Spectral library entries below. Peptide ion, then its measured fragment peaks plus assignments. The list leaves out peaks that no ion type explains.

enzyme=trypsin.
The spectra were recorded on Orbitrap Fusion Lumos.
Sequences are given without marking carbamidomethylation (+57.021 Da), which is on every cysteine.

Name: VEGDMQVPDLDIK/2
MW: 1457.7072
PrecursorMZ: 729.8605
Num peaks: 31
104.053 5 M immonium
129.102 4 y1-H2O
147.113 8 y1
201.123 35 a2
213.087 5 int. PD
229.118 25 b2
260.106 10 int. MQ
260.196 17 y2
284.087 6 int. EGD-H2O
286.139 4 b3
302.098 11 int. EGD
326.169 5 int. PDL
375.222 8 y3
383.155 4 b4-H2O
401.165 12 b4
432.153 6 int. GDMQ
441.197 43 int. PDLD
488.306 16 y4
514.194 4 b5-H2O
554.282 12 int. PDLDI
603.333 4 y5
642.251 3 b6-H2O
643.242 3 b6-NH3
660.263 7 b6
682.373 3 y6-H2O
700.386 100 y6
799.456 26 y7
910.489 12 y8-NH3
927.514 7 y8
1058.550 11 y9
1230.600 19 y11
Probability correct: 99%

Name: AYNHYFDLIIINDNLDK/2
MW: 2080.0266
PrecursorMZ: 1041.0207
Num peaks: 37
110.071 77 H immonium
129.102 16 y1-H2O
136.075 15 Y immonium
147.112 21 y1
207.112 22 a2
224.114 22 int. NH-CO
230.077 29 int. ND
252.109 27 int. NH
262.139 49 y2
273.135 15 int. HY-CO
301.128 23 int. HY
375.224 21 y3
376.187 16 int. FDL
415.171 32 int. YNH
426.166 18 int. YFD
458.215 95 a4
486.209 71 b4
489.267 58 y4
604.291 34 y5
621.277 51 a5
649.272 59 b5
701.311 17 y6-NH3
718.336 63 y6
796.349 25 b6
831.422 61 y7
894.343 17 b7-NH3
911.364 75 b7
944.502 54 y8
1024.451 100 b8
1057.589 29 y9
1137.537 46 b9
1170.671 21 y10
1250.620 39 b10
1285.710 20 y11
1432.754 39 y12
1595.817 21 y13
2081.020 33 precursor
Probability correct: 99%

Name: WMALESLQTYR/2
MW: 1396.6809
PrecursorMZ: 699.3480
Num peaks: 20
104.053 3 M immonium
157.133 3 int. AL-CO
159.091 28 W immonium
175.119 6 y1
185.128 2 int. AL
290.131 33 a2
318.126 23 b2
338.183 3 y2
389.163 18 b3
439.232 9 y3
550.263 2 y4-NH3
567.286 9 y4
680.371 8 y5
767.403 38 y6
878.436 6 y7-H2O
896.445 46 y7
1009.528 43 y8
1062.558 3 y9-H2O
1080.566 100 y9
1211.606 25 y10
Probability correct: 99%